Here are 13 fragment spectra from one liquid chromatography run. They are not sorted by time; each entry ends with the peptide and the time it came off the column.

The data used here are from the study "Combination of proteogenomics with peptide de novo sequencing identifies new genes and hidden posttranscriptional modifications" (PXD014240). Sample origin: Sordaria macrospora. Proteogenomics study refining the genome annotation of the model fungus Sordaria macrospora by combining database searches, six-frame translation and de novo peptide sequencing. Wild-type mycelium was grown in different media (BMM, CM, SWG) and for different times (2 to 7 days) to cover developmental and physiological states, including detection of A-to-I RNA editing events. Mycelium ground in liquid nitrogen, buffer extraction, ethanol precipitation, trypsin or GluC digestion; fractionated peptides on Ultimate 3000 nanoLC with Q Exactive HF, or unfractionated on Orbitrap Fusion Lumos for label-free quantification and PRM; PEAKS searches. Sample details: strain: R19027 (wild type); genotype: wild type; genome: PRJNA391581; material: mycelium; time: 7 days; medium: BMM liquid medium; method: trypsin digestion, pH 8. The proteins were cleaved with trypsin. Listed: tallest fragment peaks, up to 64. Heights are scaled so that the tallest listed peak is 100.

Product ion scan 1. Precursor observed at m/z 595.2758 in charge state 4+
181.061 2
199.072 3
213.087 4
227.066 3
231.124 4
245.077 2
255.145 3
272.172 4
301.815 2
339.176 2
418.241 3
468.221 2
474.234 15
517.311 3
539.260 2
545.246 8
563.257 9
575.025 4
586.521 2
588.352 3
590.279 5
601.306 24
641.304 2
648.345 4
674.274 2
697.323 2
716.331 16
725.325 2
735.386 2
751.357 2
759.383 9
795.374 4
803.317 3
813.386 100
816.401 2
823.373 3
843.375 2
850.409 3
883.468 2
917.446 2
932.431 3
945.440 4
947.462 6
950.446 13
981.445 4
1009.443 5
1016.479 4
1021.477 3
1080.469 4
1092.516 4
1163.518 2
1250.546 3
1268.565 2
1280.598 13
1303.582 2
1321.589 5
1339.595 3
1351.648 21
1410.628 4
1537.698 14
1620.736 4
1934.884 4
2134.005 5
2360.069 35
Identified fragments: y2+ at 272.172, y6+ at 601.306, y7+ at 716.331, y8+ at 813.386, y9+ at 950.446, y10+ at 1021.477, y11+ at 1092.516, y12++ at 590.279, y13+ at 1280.598, y14+ at 1351.648, y16+ at 1537.698, y19+ at 1934.884, y21+ at 2134.005, b2+ at 245.077, y2-NH3+ at 255.145, y8-H2O+ at 795.374, y9-H2O+ at 932.431, y17-CH4SO+ at 1620.736, b2-H2O+ at 227.066, b5-H2O+ at 563.257, b7-H2O+ at 823.373, b9-H2O+ at 1009.443, b10-H2O+ at 1080.469, b12-H2O+ at 1268.565, b13-H2O+ at 1339.595, b14-H2O+ at 1410.628, int. PD at 213.087
Candidate sequences:
1) EDAKHIM(ox)GEATSAAHPDGSANPR	very high, 99%
Probably co-isolated: ENPDM(ox)AVATAR, charge 2, m/z 595.78; its peaks: y4+ at 418.241, y5+ at 517.311, y7+ at 735.386, y8+ at 850.409, y9+ at 947.462
tR = 12.2 min

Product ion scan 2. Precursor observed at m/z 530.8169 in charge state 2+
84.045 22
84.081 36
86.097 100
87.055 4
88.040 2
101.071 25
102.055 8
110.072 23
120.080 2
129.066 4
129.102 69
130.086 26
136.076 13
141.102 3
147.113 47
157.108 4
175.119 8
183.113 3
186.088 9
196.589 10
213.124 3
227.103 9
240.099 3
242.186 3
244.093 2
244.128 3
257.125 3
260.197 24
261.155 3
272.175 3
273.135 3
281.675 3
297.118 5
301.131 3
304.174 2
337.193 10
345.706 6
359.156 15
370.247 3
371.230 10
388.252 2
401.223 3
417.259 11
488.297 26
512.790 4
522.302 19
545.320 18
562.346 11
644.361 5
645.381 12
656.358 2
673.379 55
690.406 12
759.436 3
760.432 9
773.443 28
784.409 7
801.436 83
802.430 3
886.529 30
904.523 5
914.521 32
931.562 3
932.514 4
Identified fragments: y1+ at 147.113, y2+ at 260.197, y3+ at 388.252, y8+ at 904.523, b2+ at 304.174, b3+ at 417.259, b4+ at 488.297, b5+ at 545.320, b6+ at 673.379, b6++ at 337.193, b7+ at 801.436, b7++ at 401.223, b8+ at 914.521, y1-H2O+ at 129.102, y1-NH3+ at 130.086, y2-H2O+ at 242.186, y3-H2O+ at 370.247, y3-NH3+ at 371.230, b6-NH3+ at 656.358, b7-NH3+ at 784.409, a6+ at 645.381, a7+ at 773.443, a8+ at 886.529, parent-NH3++ at 522.302, int. AG at 129.066, int. GQ at 186.088, int. QQ at 257.125, Imm-Q-NH3 at 84.045, Imm-K-NH3 at 84.081, Imm-L/I at 86.097, Imm-Q at 101.071, Imm-F at 120.080
Candidate sequences:
1) RFLAGQQLK	very high, 99%
tR = 14.7 min

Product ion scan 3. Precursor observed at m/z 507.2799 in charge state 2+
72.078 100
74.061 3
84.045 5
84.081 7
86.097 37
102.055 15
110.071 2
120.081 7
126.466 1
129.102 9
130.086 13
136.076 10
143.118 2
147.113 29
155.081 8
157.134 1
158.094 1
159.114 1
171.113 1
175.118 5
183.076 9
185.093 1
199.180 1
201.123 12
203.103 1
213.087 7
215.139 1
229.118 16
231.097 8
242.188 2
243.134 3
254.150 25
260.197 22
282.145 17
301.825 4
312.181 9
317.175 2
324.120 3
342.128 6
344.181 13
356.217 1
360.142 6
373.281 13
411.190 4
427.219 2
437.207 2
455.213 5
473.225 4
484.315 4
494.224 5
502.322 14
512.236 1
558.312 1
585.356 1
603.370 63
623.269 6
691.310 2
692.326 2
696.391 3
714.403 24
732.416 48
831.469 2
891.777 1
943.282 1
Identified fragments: y1+ at 147.113, y2+ at 260.197, y3+ at 373.281, y4+ at 502.322, y5+ at 603.370, y6+ at 732.416, b2+ at 183.076, b3+ at 282.145, b4+ at 411.190, b5+ at 512.236, y1-H2O+ at 129.102, y1-NH3+ at 130.086, y2-H2O+ at 242.188, y4-H2O+ at 484.315, y5-H2O+ at 585.356, y6-H2O+ at 714.403, b5-H2O+ at 494.224, b6-H2O+ at 623.269, a1+ at 84.045, a2+ at 155.081, a3+ at 254.150, int. AV-CO at 143.118, int. AV at 171.113, int. VE-CO at 201.123, int. ET-CO at 203.103, int. ET-H2O at 213.087, int. EL-CO at 215.139, int. VE at 229.118, int. ET at 231.097, int. EL at 243.134, int. ETE-H2O at 342.128, int. TEL at 344.181, int. ELL at 356.217, int. ETE at 360.142, int. ETEL at 473.225, Imm-T at 74.061, Imm-K-NH3 at 84.081, Imm-L/I at 86.097, Imm-E at 102.055
Candidate sequences:
1) (pyro)-QAVETELLK	very high, 99%
tR = 58.7 min

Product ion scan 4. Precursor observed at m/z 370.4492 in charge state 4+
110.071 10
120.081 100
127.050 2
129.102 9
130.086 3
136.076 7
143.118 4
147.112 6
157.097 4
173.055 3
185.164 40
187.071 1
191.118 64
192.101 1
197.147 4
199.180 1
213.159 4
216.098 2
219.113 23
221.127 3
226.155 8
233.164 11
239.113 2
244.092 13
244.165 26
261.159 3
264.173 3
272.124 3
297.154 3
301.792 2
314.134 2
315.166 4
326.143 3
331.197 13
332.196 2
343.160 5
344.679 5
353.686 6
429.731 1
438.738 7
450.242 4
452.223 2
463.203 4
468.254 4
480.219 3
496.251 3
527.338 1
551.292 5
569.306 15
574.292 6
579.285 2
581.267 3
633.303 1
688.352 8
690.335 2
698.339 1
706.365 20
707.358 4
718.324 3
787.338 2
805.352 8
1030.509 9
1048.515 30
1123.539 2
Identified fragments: y1+ at 147.112, y2+ at 244.165, y3+ at 331.197, y4+ at 468.254, y5+ at 569.306, y6+ at 706.365, y6++ at 353.686, y8++ at 438.738, y9++ at 496.251, y10+ at 1048.515, y11++ at 574.292, b2+ at 219.113, b3+ at 332.196, y1-H2O+ at 129.102, y1-NH3+ at 130.086, y2-H2O+ at 226.155, y3-H2O++ at 157.097, y4-H2O+ at 450.242, y5-H2O+ at 551.292, y6-H2O+ at 688.352, y6-H2O++ at 344.679, y8-H2O++ at 429.731, y10-H2O+ at 1030.509, a2+ at 191.118, int. GD at 173.055, int. LV-CO at 185.164, int. DA at 187.071, int. LV at 213.159, int. FL-CO at 233.164, int. HT at 239.113, int. GDA at 244.092, int. FL at 261.159, int. VGD at 272.124, int. THS at 326.143, int. VGDA at 343.160, int. HTHS at 463.203, Imm-H at 110.071, Imm-F at 120.081
Candidate sequences:
1) AFLVGDAVHTHSPK	very high, 99%
tR = 24.1 min

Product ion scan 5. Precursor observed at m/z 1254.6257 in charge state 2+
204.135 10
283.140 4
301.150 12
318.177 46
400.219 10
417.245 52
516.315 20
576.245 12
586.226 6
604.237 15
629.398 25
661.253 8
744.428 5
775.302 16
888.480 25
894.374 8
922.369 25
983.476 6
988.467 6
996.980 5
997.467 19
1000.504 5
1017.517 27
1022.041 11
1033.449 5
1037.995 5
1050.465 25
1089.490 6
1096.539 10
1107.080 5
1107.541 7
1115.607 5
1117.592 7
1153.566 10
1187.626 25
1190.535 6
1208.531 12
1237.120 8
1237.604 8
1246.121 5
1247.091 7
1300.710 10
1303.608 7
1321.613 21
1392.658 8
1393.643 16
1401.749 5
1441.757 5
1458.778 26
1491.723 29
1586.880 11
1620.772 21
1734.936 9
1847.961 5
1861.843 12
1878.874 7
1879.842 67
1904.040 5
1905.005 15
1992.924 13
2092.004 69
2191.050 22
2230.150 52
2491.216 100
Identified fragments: y2+ at 204.135, y3+ at 318.177, y4+ at 417.245, y5+ at 516.315, y6+ at 629.398, y7+ at 744.428, y9+ at 888.480, y10+ at 1017.517, y12+ at 1187.626, y13+ at 1300.710, y14+ at 1401.749, y15+ at 1458.778, y16+ at 1586.880, y19+ at 1905.005, y22+ at 2230.150, b5+ at 604.237, b6+ at 661.253, b7+ at 775.302, b8+ at 922.369, b9+ at 1050.465, b11+ at 1208.531, b12+ at 1321.613, b13+ at 1392.658, b14+ at 1491.723, b15+ at 1620.772, b18+ at 1879.842, b19+ at 1992.924, b19++ at 996.980, b20+ at 2092.004, b21+ at 2191.050, y3-NH3+ at 301.150, y4-NH3+ at 400.219, y10-NH3+ at 1000.504, y15-NH3+ at 1441.757, b5-H2O+ at 586.226, b9-NH3+ at 1033.449, b11-H2O+ at 1190.535, b12-H2O+ at 1303.608, b18-H2O+ at 1861.843, b19-NH3++ at 988.467, b20-NH3++ at 1037.995, a5+ at 576.245, a8+ at 894.374, parent-NH3++ at 1246.121
Candidate sequences:
1) YDSTHGNFKGTIAVEGSDLVVNGK	very high, 99%
tR = 44.1 min

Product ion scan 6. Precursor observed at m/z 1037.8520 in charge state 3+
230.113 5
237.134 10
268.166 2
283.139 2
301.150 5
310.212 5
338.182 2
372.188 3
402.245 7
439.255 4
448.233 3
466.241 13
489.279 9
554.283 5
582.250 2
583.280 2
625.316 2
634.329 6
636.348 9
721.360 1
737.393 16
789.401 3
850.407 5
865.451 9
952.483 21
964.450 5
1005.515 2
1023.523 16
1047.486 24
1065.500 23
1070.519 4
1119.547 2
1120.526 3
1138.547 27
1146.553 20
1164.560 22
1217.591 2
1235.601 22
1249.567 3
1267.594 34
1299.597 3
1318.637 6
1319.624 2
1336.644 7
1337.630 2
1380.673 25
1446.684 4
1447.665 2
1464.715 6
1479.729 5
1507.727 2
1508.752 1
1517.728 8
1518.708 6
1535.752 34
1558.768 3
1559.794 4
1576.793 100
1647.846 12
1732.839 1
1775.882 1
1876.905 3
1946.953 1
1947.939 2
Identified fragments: y4+ at 402.245, y5+ at 489.279, y6+ at 636.348, y7+ at 737.393, y8+ at 865.451, y9+ at 952.483, y10+ at 1023.523, y11+ at 1138.547, y12+ at 1267.594, y13+ at 1380.673, y14+ at 1479.729, y15+ at 1576.793, y16+ at 1647.846, y17+ at 1775.882, b2+ at 237.134, b3+ at 338.182, b4+ at 466.241, b6+ at 634.329, b7+ at 721.360, b8+ at 850.407, b9+ at 964.450, b10+ at 1065.500, b11+ at 1164.560, b12+ at 1235.601, b13+ at 1336.644, b14+ at 1464.715, b15+ at 1535.752, y10-H2O+ at 1005.515, y11-H2O+ at 1120.526, y12-H2O+ at 1249.567, y15-H2O+ at 1558.768, b4-H2O+ at 448.233, b10-H2O+ at 1047.486, b11-H2O+ at 1146.553, b12-H2O+ at 1217.591, b13-H2O+ at 1318.637, b13-NH3+ at 1319.624, b14-H2O+ at 1446.684, b14-NH3+ at 1447.665, b15-H2O+ at 1517.728, b15-NH3+ at 1518.708, int. TQ at 230.113, int. APV at 268.166, int. ATQ-H2O at 283.139, int. ATQ at 301.150, int. PVI at 310.212, int. ATQA at 372.188, int. PVIE at 439.255, int. PVIED at 554.283, int. PVIEDA at 625.316
Candidate sequences:
1) HVTQPASENTVATQAPVIEDASQTFSGGIR	very high, 99%
tR = 59.6 min

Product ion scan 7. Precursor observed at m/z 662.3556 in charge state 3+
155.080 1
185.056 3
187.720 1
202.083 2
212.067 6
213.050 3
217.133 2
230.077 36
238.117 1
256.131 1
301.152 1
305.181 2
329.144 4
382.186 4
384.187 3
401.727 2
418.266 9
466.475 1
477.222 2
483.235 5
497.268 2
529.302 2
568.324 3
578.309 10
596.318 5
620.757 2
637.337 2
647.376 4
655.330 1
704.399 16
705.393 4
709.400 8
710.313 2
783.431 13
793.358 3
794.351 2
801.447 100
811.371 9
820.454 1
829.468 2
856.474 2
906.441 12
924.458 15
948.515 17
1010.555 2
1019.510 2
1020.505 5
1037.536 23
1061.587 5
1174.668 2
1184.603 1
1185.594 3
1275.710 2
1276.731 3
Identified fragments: y3+ at 305.181, y4+ at 418.266, y6+ at 647.376, y7+ at 704.399, y8+ at 801.447, y9+ at 948.515, y10+ at 1061.587, y11+ at 1174.668, y12+ at 1275.710, b2+ at 230.077, b3+ at 329.144, b6+ at 710.313, b7+ at 811.371, b8+ at 924.458, b9+ at 1037.536, b10+ at 1184.603, y5-NH3+ at 529.302, y8-H2O+ at 783.431, y15-NH3++ at 820.454, b2-H2O+ at 212.067, b2-NH3+ at 213.050, b7-H2O+ at 793.358, b7-NH3+ at 794.351, b8-H2O+ at 906.441, b9-NH3+ at 1020.505, a2+ at 202.083, a3+ at 301.152, int. PG at 155.080, int. PGT-H2O at 238.117, int. PGT at 256.131, int. PFH at 382.186, int. PGTQ at 384.187, int. PFHT at 483.235, int. PGTQL at 497.268, int. PFHTI at 596.318, int. PFHTII at 709.400
Candidate sequences:
1) DNVPFHTIIFPGTQLGTK	very high, 99%
tR = 73.6 min

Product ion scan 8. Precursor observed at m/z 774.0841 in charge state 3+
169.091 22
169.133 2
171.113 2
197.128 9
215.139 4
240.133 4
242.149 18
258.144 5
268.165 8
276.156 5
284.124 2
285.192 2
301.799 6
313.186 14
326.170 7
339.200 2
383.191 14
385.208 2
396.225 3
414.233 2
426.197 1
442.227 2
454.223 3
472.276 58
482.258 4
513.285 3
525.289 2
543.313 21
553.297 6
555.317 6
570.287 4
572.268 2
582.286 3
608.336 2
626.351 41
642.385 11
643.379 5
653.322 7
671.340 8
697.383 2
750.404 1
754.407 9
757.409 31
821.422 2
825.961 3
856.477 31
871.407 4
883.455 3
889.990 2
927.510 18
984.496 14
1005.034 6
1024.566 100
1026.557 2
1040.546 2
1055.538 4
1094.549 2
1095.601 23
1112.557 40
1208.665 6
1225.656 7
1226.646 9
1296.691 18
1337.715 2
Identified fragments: y2+ at 276.156, y4+ at 472.276, y5+ at 543.313, y6+ at 642.385, y7+ at 757.409, y8+ at 856.477, y9+ at 927.510, y10+ at 1024.566, y11+ at 1095.601, y12+ at 1208.665, y13+ at 1337.715, y23+++ at 750.404, b3+ at 242.149, b4+ at 313.186, b5+ at 414.233, b8+ at 671.340, b12+ at 1112.557, b13+ at 1225.656, b14+ at 1296.691, b15++ at 697.383, y2-H2O+ at 258.144, b5-H2O+ at 396.225, b7-H2O+ at 582.286, b8-H2O+ at 653.322, b12-H2O+ at 1094.549, a4+ at 285.192, int. PV-CO at 169.133, int. AV at 171.113, int. PV at 197.128, int. APA at 240.133, int. PAV at 268.165, int. PVE at 326.170, int. APAV at 339.200, int. PAVD at 383.191, int. AVDV at 385.208, int. PSKE at 442.227, int. PAVDV at 482.258, int. PAVDVA at 553.297, int. PSKEI at 555.317, int. PSKEIA at 626.351
Candidate sequences:
1) AAVATEGAPSKEIAPAVDVAPVEK	very high, 99%
tR = 46.2 min

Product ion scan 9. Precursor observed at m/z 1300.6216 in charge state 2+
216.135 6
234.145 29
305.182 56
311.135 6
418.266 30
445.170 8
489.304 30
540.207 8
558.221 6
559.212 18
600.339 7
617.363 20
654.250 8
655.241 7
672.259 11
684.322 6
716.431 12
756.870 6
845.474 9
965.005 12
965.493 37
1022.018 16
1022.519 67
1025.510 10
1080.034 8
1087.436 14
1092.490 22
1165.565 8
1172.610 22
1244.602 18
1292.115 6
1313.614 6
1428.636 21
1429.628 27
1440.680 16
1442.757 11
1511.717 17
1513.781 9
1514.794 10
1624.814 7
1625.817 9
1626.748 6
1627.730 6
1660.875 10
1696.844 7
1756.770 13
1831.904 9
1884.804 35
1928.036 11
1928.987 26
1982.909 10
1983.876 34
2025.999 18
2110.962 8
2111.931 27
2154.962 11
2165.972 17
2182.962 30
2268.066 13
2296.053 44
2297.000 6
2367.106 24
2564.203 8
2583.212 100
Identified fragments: y2+ at 234.145, y3+ at 305.182, y4+ at 418.266, y5+ at 489.304, y6+ at 617.363, y7+ at 716.431, y8+ at 845.474, y11+ at 1172.610, y13+ at 1442.757, y14+ at 1513.781, y15+ at 1660.875, y17+ at 1831.904, y18+ at 1928.987, y18++ at 965.005, y19++ at 1022.018, b6+ at 558.221, b7+ at 672.259, b11+ at 1087.436, b14+ at 1428.636, b16+ at 1626.748, b18+ at 1884.804, b19+ at 1983.876, b20+ at 2111.931, b21+ at 2182.962, b22+ at 2296.053, b23+ at 2367.106, y2-H2O+ at 216.135, y6-NH3+ at 600.339, y19-NH3+ at 2025.999, b4-H2O+ at 311.135, b6-H2O+ at 540.207, b7-H2O+ at 654.250, b7-NH3+ at 655.241, b21-NH3+ at 2165.972, a22+ at 2268.066, parent-NH3++ at 1292.115, int. PTEEVQ at 684.322, b14+ isotope at 1429.628, y14+ isotope at 1514.794
Candidate sequences:
1) (ac)-AGTGNDNPGNFANRPTEEVQAIASK	very high, 99%
tR = 54.1 min

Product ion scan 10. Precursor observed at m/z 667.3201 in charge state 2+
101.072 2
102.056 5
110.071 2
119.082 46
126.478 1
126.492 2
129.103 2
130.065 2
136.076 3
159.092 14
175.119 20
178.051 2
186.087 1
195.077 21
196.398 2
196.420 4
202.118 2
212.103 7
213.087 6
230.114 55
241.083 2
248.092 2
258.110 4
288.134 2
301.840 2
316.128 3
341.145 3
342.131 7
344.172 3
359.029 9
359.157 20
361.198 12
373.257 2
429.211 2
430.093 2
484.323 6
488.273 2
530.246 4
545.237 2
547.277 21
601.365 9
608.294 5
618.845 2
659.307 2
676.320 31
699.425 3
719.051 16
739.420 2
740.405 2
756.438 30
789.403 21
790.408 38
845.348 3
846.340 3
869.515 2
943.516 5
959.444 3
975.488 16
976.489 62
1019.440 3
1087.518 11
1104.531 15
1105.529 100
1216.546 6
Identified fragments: y1+ at 175.119, y2+ at 361.198, y3+ at 547.277, y4+ at 676.320, y5+ at 789.403, y6+ at 975.488, y7+ at 1104.531, b2+ at 230.114, b3+ at 359.157, b4+ at 545.237, y2-NH3+ at 344.172, y3-NH3+ at 530.246, b2-H2O+ at 212.103, b2-NH3+ at 213.087, b3-H2O+ at 341.145, b3-NH3+ at 342.131, a2+ at 202.118, int. EWL at 429.211, Imm-Q at 101.072, Imm-E at 102.056, Imm-W at 159.092
Candidate sequences:
1) TQEWLEWWR	very high, 99%
Probably co-isolated: GHYTEGAELVDQVLDVVR, charge 3, m/z 667.34; its peaks: y3+ at 373.257, y5+ at 601.365, b8+ at 845.348, y8+ at 943.516
tR = 77.3 min

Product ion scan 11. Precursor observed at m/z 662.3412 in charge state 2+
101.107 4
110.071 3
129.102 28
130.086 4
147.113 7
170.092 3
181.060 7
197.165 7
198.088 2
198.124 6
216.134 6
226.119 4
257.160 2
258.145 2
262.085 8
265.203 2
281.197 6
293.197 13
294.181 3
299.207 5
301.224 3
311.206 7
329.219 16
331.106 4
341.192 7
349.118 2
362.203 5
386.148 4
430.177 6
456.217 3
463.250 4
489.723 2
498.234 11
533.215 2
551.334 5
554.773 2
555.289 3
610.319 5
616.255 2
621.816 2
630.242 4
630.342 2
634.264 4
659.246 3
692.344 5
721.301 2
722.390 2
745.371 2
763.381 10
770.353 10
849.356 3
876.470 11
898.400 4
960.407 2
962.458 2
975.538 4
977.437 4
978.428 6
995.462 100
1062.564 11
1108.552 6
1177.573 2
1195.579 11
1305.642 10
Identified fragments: y1+ at 147.113, y3+ at 362.203, y4+ at 463.250, y5+ at 610.319, y6+ at 770.353, y7+ at 898.400, y8+ at 995.462, y8++ at 498.234, y9+ at 1108.552, y9++ at 554.773, y10+ at 1195.579, b2+ at 216.134, b3+ at 329.219, b10+ at 1177.573, y1-H2O+ at 129.102, y1-NH3+ at 130.086, y2-H2O+ at 257.160, y2-NH3+ at 258.145, y8-H2O+ at 977.437, y8-NH3+ at 978.428, y8-NH3++ at 489.723, b2-H2O+ at 198.124, b3-H2O+ at 311.206, a1+ at 101.107, a3+ at 301.224, int. PQ at 226.119, int. PQC(cam) at 386.148, int. PQC(cam)F at 533.215, int. PQC(cam)FT at 634.264, int. PQC(cam)FTS at 721.301
Candidate sequences:
1) KSIPQC(cam)FTSQK	very high, 99%
tR = 12.1 min

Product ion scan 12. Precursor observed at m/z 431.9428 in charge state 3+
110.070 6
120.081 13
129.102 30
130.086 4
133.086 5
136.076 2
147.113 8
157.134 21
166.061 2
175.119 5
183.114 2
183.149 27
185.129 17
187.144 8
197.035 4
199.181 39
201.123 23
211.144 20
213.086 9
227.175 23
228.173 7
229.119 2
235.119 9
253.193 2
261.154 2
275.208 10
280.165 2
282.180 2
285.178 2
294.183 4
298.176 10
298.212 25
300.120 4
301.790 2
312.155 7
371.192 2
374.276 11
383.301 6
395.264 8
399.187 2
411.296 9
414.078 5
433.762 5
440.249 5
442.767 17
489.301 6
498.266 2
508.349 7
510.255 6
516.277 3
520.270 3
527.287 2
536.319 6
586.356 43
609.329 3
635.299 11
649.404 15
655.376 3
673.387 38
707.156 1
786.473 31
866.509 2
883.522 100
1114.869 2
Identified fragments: y1+ at 147.113, y2+ at 275.208, y3+ at 374.276, y4+ at 489.301, y5+ at 586.356, y6+ at 673.387, y7+ at 786.473, y8+ at 883.522, b2+ at 227.175, b3+ at 298.212, b4+ at 411.296, b5+ at 508.349, y1-H2O+ at 129.102, y1-NH3+ at 130.086, y6-H2O+ at 655.376, a2+ at 199.181, a4+ at 383.301, int. LA-CO at 157.134, int. LS-H2O at 183.114, int. LP-CO at 183.149, int. LA at 185.129, int. LS at 201.123, int. LP at 211.144, int. PD at 213.086, int. PLS-H2O at 280.165, int. ALP at 282.180, int. PLS at 298.176, int. SPD at 300.120, int. PDV at 312.155, int. LALP at 395.264, int. SPDV at 399.187, int. PDVK at 440.249, int. PLSPD at 510.255
Candidate sequences:
1) ILALPLSPDVKK	very high, 99%
tR = 51.3 min

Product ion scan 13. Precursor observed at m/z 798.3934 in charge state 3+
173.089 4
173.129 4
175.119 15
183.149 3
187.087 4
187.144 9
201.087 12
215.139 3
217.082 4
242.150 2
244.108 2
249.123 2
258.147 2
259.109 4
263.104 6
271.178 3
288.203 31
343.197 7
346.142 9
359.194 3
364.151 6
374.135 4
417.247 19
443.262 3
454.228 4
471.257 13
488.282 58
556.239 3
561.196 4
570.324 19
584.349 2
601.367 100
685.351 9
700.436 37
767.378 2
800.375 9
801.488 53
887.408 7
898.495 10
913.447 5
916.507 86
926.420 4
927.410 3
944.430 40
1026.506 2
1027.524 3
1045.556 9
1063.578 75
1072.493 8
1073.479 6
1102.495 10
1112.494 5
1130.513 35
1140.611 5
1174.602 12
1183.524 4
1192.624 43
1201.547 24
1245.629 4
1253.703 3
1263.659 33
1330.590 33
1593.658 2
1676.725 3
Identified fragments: y1+ at 175.119, y2+ at 288.203, y3+ at 417.247, y4+ at 488.282, y5+ at 601.367, y6+ at 700.436, y7+ at 801.488, y8+ at 916.507, y9+ at 1063.578, y10+ at 1192.624, y11+ at 1263.659, b2+ at 258.147, b4+ at 471.257, b5+ at 570.324, b6+ at 685.351, b7+ at 800.375, b8+ at 887.408, b9+ at 944.430, b10+ at 1130.513, b11+ at 1201.547, b12+ at 1330.590, y2-NH3+ at 271.178, y8-H2O+ at 898.495, y10-H2O+ at 1174.602, b4-NH3+ at 454.228, b9-H2O+ at 926.420, b9-NH3+ at 927.410, b10-H2O+ at 1112.494, a4+ at 443.262, int. AE at 201.087, int. DT at 217.082, int. GW at 244.108, int. FD at 263.104, int. FDT-H2O at 346.142, int. FDT at 364.151
Candidate sequences:
1) KENVVDDSGWAEFDTVLAELR	very high, 99%
tR = 91.7 min